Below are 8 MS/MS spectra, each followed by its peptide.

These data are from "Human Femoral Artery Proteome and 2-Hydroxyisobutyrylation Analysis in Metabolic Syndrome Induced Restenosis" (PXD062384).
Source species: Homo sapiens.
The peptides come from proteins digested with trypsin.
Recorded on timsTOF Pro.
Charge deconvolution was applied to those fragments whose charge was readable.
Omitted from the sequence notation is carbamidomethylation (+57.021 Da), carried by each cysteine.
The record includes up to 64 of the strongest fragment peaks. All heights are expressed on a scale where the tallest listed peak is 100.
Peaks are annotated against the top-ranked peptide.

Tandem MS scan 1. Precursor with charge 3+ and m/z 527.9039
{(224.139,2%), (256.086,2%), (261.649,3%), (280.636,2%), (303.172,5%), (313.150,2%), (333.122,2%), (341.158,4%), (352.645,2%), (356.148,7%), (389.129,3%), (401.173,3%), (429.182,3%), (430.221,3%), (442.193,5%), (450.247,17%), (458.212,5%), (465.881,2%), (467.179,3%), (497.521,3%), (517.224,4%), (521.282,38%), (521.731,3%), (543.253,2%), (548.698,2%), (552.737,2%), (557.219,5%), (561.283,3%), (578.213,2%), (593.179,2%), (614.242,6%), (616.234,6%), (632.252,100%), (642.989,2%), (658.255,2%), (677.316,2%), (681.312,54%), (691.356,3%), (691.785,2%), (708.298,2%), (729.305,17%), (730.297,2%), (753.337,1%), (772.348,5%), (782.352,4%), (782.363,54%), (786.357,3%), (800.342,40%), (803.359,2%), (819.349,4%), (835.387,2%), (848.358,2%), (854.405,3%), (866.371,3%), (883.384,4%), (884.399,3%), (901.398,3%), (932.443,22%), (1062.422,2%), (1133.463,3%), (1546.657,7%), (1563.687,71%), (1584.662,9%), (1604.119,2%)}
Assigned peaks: 313.150 is b(3)-18, 333.122 is ATC internal, 341.158 is y(5)^2+, 356.148 is b(7)-18^2+, 389.129 is DSGE internal, 442.193 is b(9)-18^2+, 450.247 is y(3), 517.224 is b(5), 521.282 is y(4), 614.242 is b(6)-18, 632.252 is b(6), 681.312 is y(5), 729.305 is b(7), 772.348 is a(8), 782.363 is y(6), 800.342 is b(8), 835.387 is y(7)-18, 883.384 is b(9)-18, 901.398 is b(9), 932.443 is y(8)-18
ID: KDSGEDPATCAFQR (confidence 99%)
PTMs: only the fixed ones
Theoretical neutral mass: 1580.6889 Da
Precursor error: +0.6 ppm
Bonds covered: 7 of 13
From protein: Secreted phosphoprotein 24 (SPP2, Q13103)
Observed mass: 1580.690 Da

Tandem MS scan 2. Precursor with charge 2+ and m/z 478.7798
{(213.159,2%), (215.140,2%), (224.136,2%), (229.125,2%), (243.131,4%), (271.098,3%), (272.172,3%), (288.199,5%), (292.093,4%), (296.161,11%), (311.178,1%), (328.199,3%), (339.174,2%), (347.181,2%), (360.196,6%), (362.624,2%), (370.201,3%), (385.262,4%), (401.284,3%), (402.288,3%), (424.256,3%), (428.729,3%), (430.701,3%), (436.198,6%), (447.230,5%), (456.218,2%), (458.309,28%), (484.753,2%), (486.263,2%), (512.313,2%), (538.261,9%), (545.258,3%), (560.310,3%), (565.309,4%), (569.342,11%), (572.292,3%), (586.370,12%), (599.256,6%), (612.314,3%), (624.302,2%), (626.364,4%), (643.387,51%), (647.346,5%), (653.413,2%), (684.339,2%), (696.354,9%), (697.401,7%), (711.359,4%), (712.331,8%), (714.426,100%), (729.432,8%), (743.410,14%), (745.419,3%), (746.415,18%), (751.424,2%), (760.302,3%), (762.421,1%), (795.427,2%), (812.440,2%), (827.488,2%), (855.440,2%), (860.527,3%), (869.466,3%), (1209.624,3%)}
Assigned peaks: 215.140 is a(2), 243.131 is b(2), 288.199 is y(2), 296.161 is b(3)-18, 401.284 is y(3), 458.309 is y(4), 538.261 is b(6)-18, 569.342 is y(5)-17, 586.370 is y(5), 626.364 is y(6)-17, 643.387 is y(6), 697.401 is y(7)-17, 714.426 is y(7)
ID: ELAGQGLLR (confidence 99%)
PTMs: none
Theoretical neutral mass: 955.5451 Da
Precursor error: -0.0 ppm
Bonds covered: 6 of 8
From protein: Pleckstrin homology-like domain family B member 1 (PHLDB1, Q86UU1)
Observed mass: 955.545 Da

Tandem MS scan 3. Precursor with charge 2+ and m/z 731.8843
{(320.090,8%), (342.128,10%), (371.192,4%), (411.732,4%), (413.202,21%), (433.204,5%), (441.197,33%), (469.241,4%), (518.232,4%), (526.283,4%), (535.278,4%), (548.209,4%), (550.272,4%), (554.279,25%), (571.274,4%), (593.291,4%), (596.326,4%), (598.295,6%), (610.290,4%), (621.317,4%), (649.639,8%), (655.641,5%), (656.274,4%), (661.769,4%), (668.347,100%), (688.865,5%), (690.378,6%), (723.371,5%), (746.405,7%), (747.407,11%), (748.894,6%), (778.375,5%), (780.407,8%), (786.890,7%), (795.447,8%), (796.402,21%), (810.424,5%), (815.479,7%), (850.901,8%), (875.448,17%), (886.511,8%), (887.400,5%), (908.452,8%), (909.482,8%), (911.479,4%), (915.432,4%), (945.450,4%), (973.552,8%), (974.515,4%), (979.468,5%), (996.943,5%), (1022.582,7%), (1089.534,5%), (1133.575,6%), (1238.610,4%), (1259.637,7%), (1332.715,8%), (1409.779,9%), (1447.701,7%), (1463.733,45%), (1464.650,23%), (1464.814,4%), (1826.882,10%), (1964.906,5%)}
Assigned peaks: 342.128 is b(3), 413.202 is a(4), 441.197 is b(4), 526.283 is a(5), 554.279 is b(5), 668.347 is y(6), 723.371 is p-17^2+, 796.402 is y(7), 875.448 is b(8)-17, 909.482 is y(8), 1022.582 is y(9)
ID: (pyro)-QTEVLLQPNPNAR (confidence 90%)
PTMs: cyclisation to pyroglutamate on the N-terminus
Theoretical neutral mass: 1461.7576 Da
Precursor error: -2.4 ppm
Bonds covered: 5 of 12
From protein: Endophilin-B1 (SH3GLB1, Q9Y371)
Observed mass: 1461.754 Da

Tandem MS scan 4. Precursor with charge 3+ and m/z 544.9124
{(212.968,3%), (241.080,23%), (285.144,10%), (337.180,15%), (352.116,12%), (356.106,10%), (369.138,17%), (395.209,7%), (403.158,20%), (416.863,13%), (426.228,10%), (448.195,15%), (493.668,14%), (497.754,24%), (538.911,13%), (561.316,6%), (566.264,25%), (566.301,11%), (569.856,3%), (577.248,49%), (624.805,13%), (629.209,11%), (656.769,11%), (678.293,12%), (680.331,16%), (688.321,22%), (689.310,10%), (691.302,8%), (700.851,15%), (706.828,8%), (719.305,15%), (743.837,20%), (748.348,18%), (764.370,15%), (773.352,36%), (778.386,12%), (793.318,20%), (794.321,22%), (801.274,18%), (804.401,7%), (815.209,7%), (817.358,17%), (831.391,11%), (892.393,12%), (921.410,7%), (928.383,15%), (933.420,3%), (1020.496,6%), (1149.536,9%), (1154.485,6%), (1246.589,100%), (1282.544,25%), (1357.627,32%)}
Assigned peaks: 241.080 is b(2)-17, 369.138 is b(3)-18, 538.911 is p-18^3+, 566.264 is y(10)-18^2+, 577.248 is y(5), 678.293 is y(6), 688.321 is y(12)^2+, 743.837 is y(13)-17^2+, 793.318 is y(7), 892.393 is y(8), 1020.496 is y(9), 1149.536 is y(10), 1246.589 is y(11), 1357.627 is y(12)-18
ID: EQEPEKVDTEEDGK (confidence 99%)
PTMs: none
Theoretical neutral mass: 1631.7162 Da
Precursor error: -0.5 ppm
Bonds covered: 8 of 13
From protein: A-kinase anchor protein 12 (AKAP12, Q02952)
Observed mass: 1631.715 Da

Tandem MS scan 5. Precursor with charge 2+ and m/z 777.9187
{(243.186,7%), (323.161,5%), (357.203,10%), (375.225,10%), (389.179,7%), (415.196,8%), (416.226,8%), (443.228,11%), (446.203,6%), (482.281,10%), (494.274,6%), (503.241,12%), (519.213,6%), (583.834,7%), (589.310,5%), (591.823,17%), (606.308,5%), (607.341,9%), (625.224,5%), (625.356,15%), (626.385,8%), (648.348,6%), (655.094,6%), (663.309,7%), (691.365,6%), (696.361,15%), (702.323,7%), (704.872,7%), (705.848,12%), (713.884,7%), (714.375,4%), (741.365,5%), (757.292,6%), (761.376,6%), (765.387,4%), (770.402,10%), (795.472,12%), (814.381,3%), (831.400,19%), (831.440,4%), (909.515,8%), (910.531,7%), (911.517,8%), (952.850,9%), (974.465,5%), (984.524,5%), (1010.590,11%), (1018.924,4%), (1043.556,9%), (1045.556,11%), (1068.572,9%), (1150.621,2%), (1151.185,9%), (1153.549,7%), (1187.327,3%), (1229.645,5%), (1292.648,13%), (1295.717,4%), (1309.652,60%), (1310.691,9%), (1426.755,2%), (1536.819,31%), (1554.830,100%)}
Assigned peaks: 375.225 is y(3), 389.179 is b(3), 446.203 is b(4), 494.274 is y(4)-18, 583.834 is y(11)^2+, 625.356 is y(5), 648.348 is y(12)^2+, 696.361 is b(13)-17^2+, 704.872 is b(13)^2+, 713.884 is y(13)^2+, 795.472 is y(7), 814.381 is b(8)-17, 831.400 is b(8), 909.515 is y(8), 1043.556 is b(10), 1292.648 is b(12)-17, 1295.717 is y(12), 1309.652 is b(12), 1426.755 is y(13), 1554.830 is p
ID: KMEGVTNAVLHEVK (confidence 99%)
PTMs: none
Theoretical neutral mass: 1553.8236 Da
Precursor error: -0.5 ppm
Bonds covered: 12 of 13
From protein: Alpha-ketoglutarate-dependent dioxygenase FTO (FTO, Q9C0B1)
Observed mass: 1553.823 Da

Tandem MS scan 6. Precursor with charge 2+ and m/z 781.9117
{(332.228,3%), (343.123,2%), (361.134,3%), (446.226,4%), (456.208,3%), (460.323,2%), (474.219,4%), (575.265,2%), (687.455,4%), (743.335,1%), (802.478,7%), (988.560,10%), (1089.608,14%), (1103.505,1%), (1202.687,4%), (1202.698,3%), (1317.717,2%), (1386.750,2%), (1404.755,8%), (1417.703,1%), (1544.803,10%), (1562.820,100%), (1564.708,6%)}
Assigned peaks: 332.228 is y(3), 343.123 is b(4)-18, 361.134 is b(4), 446.226 is a(5), 456.208 is b(5)-18, 460.323 is y(4), 474.219 is b(5), 575.265 is b(6), 687.455 is y(6), 743.335 is b(7)-18, 802.478 is y(7), 988.560 is y(8), 1089.608 is y(9), 1103.505 is b(10), 1202.687 is y(10), 1317.717 is y(11), 1386.750 is y(12)-18, 1404.755 is y(12), 1562.820 is p
ID: SASDLTWDNLKGKK (confidence 99%)
PTMs: none
Theoretical neutral mass: 1561.8100 Da
Precursor error: -0.8 ppm
Bonds covered: 9 of 13
From protein: Serotransferrin (TF, P02787)
Observed mass: 1561.809 Da

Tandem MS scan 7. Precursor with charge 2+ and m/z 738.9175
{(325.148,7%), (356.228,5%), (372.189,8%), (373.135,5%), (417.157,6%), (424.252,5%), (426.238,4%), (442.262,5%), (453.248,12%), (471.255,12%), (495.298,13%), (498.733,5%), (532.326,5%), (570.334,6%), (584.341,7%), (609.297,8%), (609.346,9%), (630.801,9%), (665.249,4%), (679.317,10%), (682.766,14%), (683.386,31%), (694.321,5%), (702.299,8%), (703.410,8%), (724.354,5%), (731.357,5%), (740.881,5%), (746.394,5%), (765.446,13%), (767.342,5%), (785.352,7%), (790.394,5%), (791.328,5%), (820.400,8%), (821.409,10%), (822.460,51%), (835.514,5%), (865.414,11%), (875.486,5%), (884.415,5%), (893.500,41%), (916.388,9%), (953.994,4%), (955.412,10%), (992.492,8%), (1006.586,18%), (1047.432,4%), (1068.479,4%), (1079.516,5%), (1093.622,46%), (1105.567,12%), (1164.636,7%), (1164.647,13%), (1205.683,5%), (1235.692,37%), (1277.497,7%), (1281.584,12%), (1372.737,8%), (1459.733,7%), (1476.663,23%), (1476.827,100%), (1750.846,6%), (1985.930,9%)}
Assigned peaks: 453.248 is b(6)-18, 471.255 is b(6), 584.341 is b(7), 609.346 is y(13)-18^2+, 703.410 is y(15)^2+, 765.446 is y(7), 822.460 is y(8), 875.486 is y(9)-18, 893.500 is y(9), 1006.586 is y(10), 1093.622 is y(11), 1164.647 is y(12), 1235.692 is y(13), 1476.827 is p
ID: AGLAASLAGPHSIVGR (confidence 99%)
PTMs: none
Theoretical neutral mass: 1475.8209 Da
Precursor error: -0.3 ppm
Bonds covered: 8 of 15
From protein: Extracellular superoxide dismutase [Cu-Zn] (SOD3, P08294)
Observed mass: 1475.820 Da

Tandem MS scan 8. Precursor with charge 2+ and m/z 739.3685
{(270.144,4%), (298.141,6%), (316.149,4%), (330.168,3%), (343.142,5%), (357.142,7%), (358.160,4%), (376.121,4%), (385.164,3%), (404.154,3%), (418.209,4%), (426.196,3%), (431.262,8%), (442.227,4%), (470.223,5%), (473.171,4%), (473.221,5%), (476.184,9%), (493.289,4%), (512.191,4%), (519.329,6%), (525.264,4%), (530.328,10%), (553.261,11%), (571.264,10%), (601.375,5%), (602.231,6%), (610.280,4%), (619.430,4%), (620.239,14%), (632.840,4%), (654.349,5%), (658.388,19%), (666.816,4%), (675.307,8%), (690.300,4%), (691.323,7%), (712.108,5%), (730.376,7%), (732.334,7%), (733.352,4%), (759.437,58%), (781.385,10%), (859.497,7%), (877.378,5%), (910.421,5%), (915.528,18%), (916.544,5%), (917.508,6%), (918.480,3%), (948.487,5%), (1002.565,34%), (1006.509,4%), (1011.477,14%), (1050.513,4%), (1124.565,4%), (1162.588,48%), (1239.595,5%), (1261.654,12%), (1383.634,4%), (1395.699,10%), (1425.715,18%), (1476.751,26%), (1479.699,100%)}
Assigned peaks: 298.141 is b(3)-18, 316.149 is b(3), 431.262 is y(4), 476.184 is b(4), 530.328 is y(5), 601.375 is y(6), 602.231 is b(6)-18, 620.239 is b(6), 658.388 is y(7), 730.376 is p-18^2+, 759.437 is y(8), 877.378 is b(9), 915.528 is y(10), 1002.565 is y(11), 1162.588 is y(12), 1261.654 is y(13)
ID: DTVCSGVTGAVNVAK (confidence 99%)
PTMs: only the fixed ones
Theoretical neutral mass: 1476.7242 Da
Precursor error: -1.2 ppm
Bonds covered: 10 of 14
From protein: Perilipin-4 (PLIN4, Q96Q06)
Observed mass: 1476.722 Da